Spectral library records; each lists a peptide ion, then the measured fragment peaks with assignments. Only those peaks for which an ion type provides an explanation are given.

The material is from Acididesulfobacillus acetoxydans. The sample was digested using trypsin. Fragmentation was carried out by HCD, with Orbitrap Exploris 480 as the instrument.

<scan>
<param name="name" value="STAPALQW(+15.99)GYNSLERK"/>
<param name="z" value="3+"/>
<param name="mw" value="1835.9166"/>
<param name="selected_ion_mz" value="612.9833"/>
<mz>101.072 102.056 129.103 136.077 147.114 161.094 171.077 189.088 240.136 242.115 282.183 410.243 526.611 575.791 632.378 639.817 640.322 705.366 740.892 746.422 780.908 789.409 789.914 824.933 909.487 966.505 1150.572 1168.577 1296.639</mz>
<ab>16 12 71 24 17 21 100 26 12 54 21 22 37 58 13 13 19 23 30 29 24 71 78 19 12 37 30 39 20</ab>
<assignment>"imm. Q" "imm. E" "y1-H2O+" "imm. Y" "y1+" "a2+" "b2-H2O+" "b2+" "int(APA)" "b3-H2O+" "int(PAL)" "int(PALQ)" "y13+++" "y9-H2O++" "y5+" "y10-H2O++" "y10-NH3++" "y11++" "y12++" "y6+" "y13-NH3++" "y13++" "y13++ 13C" "y14++" "y7+" "y8+" "y9-H2O+" "y9+" "y10+"</assignment>
</scan>
Match confidence: 90%